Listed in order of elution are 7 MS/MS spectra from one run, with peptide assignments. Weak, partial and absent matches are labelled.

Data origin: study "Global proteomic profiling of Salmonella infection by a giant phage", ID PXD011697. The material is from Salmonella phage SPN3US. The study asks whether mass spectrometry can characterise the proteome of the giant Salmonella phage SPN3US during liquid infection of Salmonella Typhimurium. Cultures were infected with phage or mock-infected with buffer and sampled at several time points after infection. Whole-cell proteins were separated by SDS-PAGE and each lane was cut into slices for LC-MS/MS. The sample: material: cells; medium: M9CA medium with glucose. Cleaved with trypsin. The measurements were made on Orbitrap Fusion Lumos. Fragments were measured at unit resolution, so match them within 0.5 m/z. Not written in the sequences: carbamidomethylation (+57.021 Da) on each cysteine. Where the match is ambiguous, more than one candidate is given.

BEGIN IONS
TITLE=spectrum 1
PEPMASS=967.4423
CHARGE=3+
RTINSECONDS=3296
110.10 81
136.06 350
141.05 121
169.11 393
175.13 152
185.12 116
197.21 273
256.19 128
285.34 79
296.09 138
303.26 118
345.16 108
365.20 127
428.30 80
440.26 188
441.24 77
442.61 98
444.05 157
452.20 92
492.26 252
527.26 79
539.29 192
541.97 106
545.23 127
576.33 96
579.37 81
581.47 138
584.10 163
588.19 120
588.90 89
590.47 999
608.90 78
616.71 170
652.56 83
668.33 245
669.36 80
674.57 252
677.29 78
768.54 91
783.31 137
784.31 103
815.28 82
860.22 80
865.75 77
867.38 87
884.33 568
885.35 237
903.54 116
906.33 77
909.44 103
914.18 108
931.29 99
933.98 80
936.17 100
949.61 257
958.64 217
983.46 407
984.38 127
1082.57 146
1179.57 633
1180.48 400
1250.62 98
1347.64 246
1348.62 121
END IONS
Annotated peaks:
175.13 → y1 +R
303.26 → y2 +Q
440.26 → y3 +H
539.29 → y4 +V
668.33 → y5 +E
783.31 → y6 +D
884.33 → y7 +T
983.46 → y8 +V
492.26 → y8 2+
1082.57 → y9 +V
541.97 → y9 2+
1179.57 → y10 +P
590.47 → y10 2+
1250.62 → y11 +A
1347.64 → y12 +P
674.57 → y12 2+
444.05 → b5
545.23 → b6 +T
616.71 → b14 2+
652.56 → b15 2+ +A
867.38 → y7-NH3
110.10 → immonium H
136.06 → immonium Y
441.24 → y3 isotope
669.36 → y5 isotope
885.35 → y7 isotope
984.38 → y8 isotope
1180.48 → y10 isotope
1348.62 → y12 isotope
Top hit: VGN[+0.9840]GDTGPNTGGM[+15.9949]GAYSPAPVVTDEVHQR
Match confidence: 90%
Close rivals: none close
Calculated mass: 2899.3043 Da

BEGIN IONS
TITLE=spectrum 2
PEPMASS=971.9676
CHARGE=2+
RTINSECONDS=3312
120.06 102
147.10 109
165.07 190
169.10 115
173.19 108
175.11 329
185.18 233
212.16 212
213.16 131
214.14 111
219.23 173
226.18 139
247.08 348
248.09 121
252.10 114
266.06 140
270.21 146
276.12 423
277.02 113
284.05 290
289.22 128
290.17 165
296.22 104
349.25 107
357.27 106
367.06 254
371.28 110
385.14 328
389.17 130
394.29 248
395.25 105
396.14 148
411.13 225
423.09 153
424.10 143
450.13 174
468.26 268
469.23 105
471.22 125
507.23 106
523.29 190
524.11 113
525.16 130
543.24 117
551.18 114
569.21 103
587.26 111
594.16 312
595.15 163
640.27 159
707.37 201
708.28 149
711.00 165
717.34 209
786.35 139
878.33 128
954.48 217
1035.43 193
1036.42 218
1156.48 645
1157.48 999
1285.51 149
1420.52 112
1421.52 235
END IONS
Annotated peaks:
175.11 → y1 +R
290.17 → y2 +D
389.17 → y3 +V
717.34 → y6 +AQE
1157.48 → y10
1285.51 → y11 +Q
284.05 → b3 +DPA
385.14 → b4 +T
587.26 → b6 +TT
786.35 → b8 +AQ
266.06 → b3-H2O
367.06 → b4-H2O
468.26 → b5-H2O
569.21 → b6-H2O
640.27 → b7-H2O
185.18 → a2
469.23 → b5-H2O isotope
Top hit: DPATTTAQPQ[+0.9840]TLAQEVDR
Match confidence: 75%
Close rivals: DPATTTAQ[+0.9840]PQTLAQEVDR (confidence 15%)
Localization is not certain.

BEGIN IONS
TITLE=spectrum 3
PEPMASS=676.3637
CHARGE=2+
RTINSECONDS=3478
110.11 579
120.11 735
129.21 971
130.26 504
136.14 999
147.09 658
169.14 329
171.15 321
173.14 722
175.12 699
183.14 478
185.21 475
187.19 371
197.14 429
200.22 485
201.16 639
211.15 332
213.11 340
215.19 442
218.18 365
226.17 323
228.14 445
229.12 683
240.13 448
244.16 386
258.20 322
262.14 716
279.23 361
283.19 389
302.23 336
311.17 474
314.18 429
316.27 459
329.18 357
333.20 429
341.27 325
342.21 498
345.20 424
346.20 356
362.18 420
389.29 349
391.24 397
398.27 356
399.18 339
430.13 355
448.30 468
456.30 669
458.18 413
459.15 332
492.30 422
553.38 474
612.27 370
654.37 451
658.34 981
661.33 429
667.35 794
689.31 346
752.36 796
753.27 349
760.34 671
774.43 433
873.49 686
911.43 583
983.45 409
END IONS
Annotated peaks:
147.09 → y1 +K
262.14 → y2 +D
333.20 → y3 +A
661.33 → y6 +SQI
774.43 → y7 +I
911.43 → y8 +H
456.30 → y8 2+
229.12 → b2 +[+42.0106]-EG
342.21 → b3 +L
201.16 → a2
314.18 → a3
667.35 → precursor-H2O 2+
110.11 → immonium H
Top hit: [+42.0106]-EGLVHISQIADK
Match confidence: 75%
Close rivals: none close

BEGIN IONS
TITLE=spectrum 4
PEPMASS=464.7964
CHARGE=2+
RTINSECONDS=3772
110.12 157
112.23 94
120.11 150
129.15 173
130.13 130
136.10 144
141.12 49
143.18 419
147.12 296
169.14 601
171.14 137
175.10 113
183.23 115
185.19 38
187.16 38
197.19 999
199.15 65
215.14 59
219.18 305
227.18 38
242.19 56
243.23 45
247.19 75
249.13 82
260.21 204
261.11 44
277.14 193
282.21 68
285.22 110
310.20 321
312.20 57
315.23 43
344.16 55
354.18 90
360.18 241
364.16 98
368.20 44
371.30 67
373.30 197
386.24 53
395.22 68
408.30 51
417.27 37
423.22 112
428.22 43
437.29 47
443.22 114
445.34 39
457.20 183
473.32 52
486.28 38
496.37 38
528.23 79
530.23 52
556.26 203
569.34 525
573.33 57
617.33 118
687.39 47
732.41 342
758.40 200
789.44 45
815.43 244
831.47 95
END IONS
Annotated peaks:
147.12 → y1 +K
260.21 → y2 +I
373.30 → y3 +I
569.34 → y5 +PV
285.22 → y5 2+
732.41 → y6 +Y
789.44 → y7 +G
395.22 → y7 2+
197.19 → b2 +[+26.0157]-IG
360.18 → b3 +Y
457.20 → b4 +P
556.26 → b5 +V
129.15 → y1-H2O
242.19 → y2-H2O
112.23 → a1
169.14 → a2
136.10 → immonium Y
Top hit: [+26.0157]-IGYPVIIK
Match confidence: 90%
Close rivals: none close
Calculated mass: 927.5793 Da

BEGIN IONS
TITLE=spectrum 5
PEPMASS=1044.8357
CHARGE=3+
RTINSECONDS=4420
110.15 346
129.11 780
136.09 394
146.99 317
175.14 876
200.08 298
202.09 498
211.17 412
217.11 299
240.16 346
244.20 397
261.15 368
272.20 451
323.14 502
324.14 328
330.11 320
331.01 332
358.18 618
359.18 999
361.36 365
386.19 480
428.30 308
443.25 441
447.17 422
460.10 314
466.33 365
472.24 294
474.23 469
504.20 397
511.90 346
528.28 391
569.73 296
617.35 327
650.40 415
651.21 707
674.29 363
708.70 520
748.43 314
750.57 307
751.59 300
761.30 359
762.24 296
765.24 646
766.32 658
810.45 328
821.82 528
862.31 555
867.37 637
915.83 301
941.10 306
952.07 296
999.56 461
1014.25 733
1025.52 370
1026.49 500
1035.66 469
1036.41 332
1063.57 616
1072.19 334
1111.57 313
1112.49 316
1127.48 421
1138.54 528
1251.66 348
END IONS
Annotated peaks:
146.99 → y1 +K
244.20 → y2 +P
617.35 → y6
674.29 → y7 +G
761.30 → y8 +S
1025.52 → y10 +YT
1138.54 → y11 +L
1251.66 → y12 +I
650.40 → b6
474.23 → b9 2+ +PEA
867.37 → b16 2+
941.10 → b17 2+ +F
569.73 → y11 2+ or y16-H2O 3+
862.31 → y9 or y16 2+
110.15 → immonium H
136.09 → immonium Y
Top hit: ASPEHQPEAM[+15.9949]NAEDPLFILYTSGSTGKPK at M+1
Match confidence: 95%
Close rivals: none close
Calculated mass: 3130.4917 Da

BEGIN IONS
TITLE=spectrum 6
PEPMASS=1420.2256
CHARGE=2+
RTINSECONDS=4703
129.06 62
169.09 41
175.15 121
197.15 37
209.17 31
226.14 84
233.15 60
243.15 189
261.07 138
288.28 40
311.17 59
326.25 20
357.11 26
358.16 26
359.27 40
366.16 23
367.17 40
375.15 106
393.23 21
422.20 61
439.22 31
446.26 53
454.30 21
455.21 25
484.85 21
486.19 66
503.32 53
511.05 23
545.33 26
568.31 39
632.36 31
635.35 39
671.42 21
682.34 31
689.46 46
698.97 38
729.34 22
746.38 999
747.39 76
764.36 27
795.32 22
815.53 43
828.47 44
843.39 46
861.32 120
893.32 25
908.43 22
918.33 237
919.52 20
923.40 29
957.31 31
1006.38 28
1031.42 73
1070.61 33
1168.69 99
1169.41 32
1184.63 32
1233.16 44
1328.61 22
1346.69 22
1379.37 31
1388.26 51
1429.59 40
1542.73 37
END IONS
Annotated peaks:
175.15 → y1 +R
288.28 → y2 +I
359.27 → y3 +A
446.26 → y4 +S
545.33 → y5 +V
632.36 → y6 +S
689.46 → y7 +G
746.38 → y8 +G
861.32 → y9 +N[+0.9840]
918.33 → y10 +G
1031.42 → y11 +L
1168.69 → y12 +H
1328.61 → y13 +C
1429.59 → y14 +T
1542.73 → y15 +I
1233.16 → y23 2+
1346.69 → y25 2+ +LN
261.07 → b2 +M[+15.9949]L
375.15 → b3 +N
503.32 → b4 +K
957.31 → b8
1070.61 → b9 +L
1184.63 → b10 +N
729.34 → y8-NH3
843.39 → y9-H2O
243.15 → b2-H2O
357.11 → b3-H2O
358.16 → b3-NH3
486.19 → b4-NH3
682.34 → b6-NH3
233.15 → a2
747.39 → y8 isotope
919.52 → y10 isotope
Top hit: M[+15.9949]LNKPVEELNIITCHLGN[+0.9840]GGSVSAIR
Match confidence: 98%
Close rivals: none close
Calculated mass: 2838.4368 Da

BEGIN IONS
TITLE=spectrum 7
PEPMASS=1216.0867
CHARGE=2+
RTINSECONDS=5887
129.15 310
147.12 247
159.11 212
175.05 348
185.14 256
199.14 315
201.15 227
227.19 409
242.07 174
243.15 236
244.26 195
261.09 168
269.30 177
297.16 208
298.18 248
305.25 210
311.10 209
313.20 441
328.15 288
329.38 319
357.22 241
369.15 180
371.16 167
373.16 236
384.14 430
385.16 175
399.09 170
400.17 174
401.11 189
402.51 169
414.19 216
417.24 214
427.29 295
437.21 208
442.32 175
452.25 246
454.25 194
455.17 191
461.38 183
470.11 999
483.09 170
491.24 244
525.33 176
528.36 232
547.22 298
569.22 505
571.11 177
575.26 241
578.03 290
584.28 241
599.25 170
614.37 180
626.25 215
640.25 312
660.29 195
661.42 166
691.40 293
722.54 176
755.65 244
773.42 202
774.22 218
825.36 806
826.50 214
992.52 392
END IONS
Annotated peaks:
147.12 → y1 +K
305.25 → y3 +SA
491.24 → y5 +GE
691.40 → y7 +LS
992.52 → y10 +AVM
227.19 → b2 +[+26.0157]-AE
298.18 → b3 +A
470.11 → b5 +GD
569.22 → b6 +V
640.25 → b7 +A
825.36 → b9 +NA
129.15 → y1-H2O
201.15 → y2-NH3
417.24 → y4-NH3
452.25 → b5-H2O
199.14 → a2
826.50 → b9 isotope
Top hit: [+26.0157]-AEAGDVANAILDGTDAVMLSGESAK
Match confidence: 90%
Close rivals: none close
Calculated mass: 2430.1584 Da